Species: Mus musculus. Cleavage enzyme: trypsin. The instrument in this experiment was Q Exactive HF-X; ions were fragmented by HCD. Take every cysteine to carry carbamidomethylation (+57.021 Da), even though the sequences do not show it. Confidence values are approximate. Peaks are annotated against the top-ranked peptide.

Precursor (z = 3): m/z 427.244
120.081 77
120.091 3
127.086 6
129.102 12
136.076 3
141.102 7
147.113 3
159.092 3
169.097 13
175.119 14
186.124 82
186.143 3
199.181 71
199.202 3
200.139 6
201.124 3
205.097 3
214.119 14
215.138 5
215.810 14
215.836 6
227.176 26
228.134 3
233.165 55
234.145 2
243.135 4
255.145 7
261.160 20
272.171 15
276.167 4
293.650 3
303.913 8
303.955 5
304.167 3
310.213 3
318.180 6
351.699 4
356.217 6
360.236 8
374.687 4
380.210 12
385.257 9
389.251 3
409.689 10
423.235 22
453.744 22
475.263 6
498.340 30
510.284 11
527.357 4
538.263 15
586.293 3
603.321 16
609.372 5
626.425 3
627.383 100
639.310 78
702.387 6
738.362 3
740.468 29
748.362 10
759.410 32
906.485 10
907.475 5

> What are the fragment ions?
175.119  y1
360.236  y3
475.263  y4
603.321  y5
702.387  y6
351.699  y6++
759.410  y7
380.210  y7++
906.485  y8
453.744  y8++
510.284  y9++
261.160  b2
586.293  y5-NH3
293.650  y5-NH3++
233.165  a2
304.167  FGV internal
318.180  LFG internal
120.081  F immonium

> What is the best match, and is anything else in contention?
FLLFGVQDGKR
Est. probability: 99%

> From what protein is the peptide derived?
Tenascin XB (Tnxb, A0A5F8MPH8), residues 1966 to 1976 (other genes whose proteins hold it: 1).

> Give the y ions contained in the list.
y1, y3, y4, y5, y6, y7, y8 and y9.